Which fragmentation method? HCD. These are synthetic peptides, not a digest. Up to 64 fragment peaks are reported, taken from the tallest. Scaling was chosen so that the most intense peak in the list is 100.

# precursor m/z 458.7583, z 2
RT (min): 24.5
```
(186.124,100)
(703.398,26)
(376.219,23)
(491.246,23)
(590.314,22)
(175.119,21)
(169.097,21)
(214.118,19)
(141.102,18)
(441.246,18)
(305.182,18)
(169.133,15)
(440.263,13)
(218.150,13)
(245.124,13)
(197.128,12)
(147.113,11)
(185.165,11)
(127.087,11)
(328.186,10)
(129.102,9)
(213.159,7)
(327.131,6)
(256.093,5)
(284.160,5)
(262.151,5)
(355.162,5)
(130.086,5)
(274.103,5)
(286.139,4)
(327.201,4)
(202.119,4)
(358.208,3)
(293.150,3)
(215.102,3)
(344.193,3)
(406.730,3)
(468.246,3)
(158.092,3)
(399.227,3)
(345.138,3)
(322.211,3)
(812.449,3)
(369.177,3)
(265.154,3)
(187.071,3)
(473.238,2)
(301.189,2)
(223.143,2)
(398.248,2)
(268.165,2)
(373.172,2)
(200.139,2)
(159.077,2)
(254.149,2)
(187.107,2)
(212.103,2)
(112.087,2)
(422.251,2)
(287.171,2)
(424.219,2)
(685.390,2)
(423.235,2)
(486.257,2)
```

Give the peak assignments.
129.10 is y1-H2O | 130.09 is y1-NH3 | 147.11 is y1 | 159.08 is AS internal | 185.17 is VL-CO internal | 186.12 is a2 | 187.07 is DA internal | 187.11 is VD-CO internal | 200.14 is y2-H2O | 213.16 is VL internal | 214.12 is b2 | 215.10 is VD internal | 218.15 is y2 | 256.09 is DAS-H2O internal | 274.10 is DAS internal | 286.14 is VDA internal | 287.17 is y3-H2O | 305.18 is y3 | 327.20 is b3 | 328.19 is LVD internal | 345.14 is DASA internal | 358.21 is y4-H2O | 373.17 is VDAS internal | 376.22 is y4 | 473.24 is y5-H2O | 491.25 is y5 | 590.31 is y6 | 685.39 is y7-H2O | 703.40 is y7

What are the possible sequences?
NVLVDASAK
Estimated probability: 0.99
Not ruled out: nothing close

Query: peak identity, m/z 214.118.
What appears at m/z 214.118 is b2, namely the first 2 residues (NV), charge 1+.

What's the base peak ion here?
The peak at m/z 186.124 belongs to a2, i.e. the first 2 residues (NV), charge 1+, minus CO.

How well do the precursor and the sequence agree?
The calculated m/z equals 458.7585; accordingly, the error equals -0.5 ppm.